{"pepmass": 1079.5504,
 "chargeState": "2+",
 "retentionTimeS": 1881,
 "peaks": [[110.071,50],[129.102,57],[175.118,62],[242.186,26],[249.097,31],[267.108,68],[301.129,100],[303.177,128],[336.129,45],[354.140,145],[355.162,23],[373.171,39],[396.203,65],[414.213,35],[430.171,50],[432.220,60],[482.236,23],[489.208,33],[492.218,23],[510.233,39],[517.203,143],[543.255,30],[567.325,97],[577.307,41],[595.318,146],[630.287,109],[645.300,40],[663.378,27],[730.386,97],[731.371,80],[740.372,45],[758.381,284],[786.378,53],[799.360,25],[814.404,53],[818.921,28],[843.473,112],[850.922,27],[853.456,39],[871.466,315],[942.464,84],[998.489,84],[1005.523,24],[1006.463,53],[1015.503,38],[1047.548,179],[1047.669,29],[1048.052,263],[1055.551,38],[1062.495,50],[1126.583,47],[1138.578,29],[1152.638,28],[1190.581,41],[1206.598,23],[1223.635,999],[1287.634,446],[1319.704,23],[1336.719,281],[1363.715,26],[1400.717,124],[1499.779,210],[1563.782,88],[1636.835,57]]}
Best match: IKSEHYLPAIQM(ox)GIEEQR (very strong, 98%)
Formula: C94H152N26O30S
Theoretical neutral mass: 2157.0888 Da
Error: -1.2 ppm
Share of listed intensity explained: 83%
Cleavages seen: 11 of 17
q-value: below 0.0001
Neutral mass: 2157.086 Da
Stretches of unproven order: I1-K2, S3-E4, A9-I10, Q11-M12, G13-E15
Assigned peaks:
- 110.071: imm H
- 175.118: y1
- 242.186: b2
- 303.177: y2
- 336.129: int(SEH-H2O)
- 354.140: int(SEH)
- 414.213: y3-H2O
- 430.171: int(EHY)
- 432.220: y3
- 482.236: int(KSEH)
- 517.203: int(SEHY)
- 543.255: y4-H2O
- 567.325: a5
- 577.307: b5-H2O
- 595.318: b5
- 730.386: a6
- 731.371: y6
- 740.372: b6-H2O
- 758.381: b6
- 814.404: y7-CH4SO
- 818.921: y14-CH4SO²⁺
- 843.473: a7
- 850.922: y14²⁺
- 853.456: b7-H2O
- 871.466: b7
- 942.464: y8-CH4SO
- 1006.463: y8
- 1047.548: precursor-CH4SO²⁺
- 1048.052: precursor-CH4SO²⁺ M+1
- 1055.551: y9-CH4SO
- 1126.583: y10-CH4SO
- 1152.638: b10
- 1190.581: y10
- 1223.635: y11-CH4SO
- 1287.634: y11
- 1336.719: y12-CH4SO
- 1400.717: y12
- 1499.779: y13-CH4SO
- 1563.782: y13
- 1636.835: y14-CH4SO

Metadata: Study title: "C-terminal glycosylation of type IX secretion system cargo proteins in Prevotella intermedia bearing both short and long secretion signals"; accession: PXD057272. Sample source (organism): Prevotella intermedia ATCC 25611 = DSM 20706. Protease: trypsin. Instrument: Orbitrap Fusion Lumos.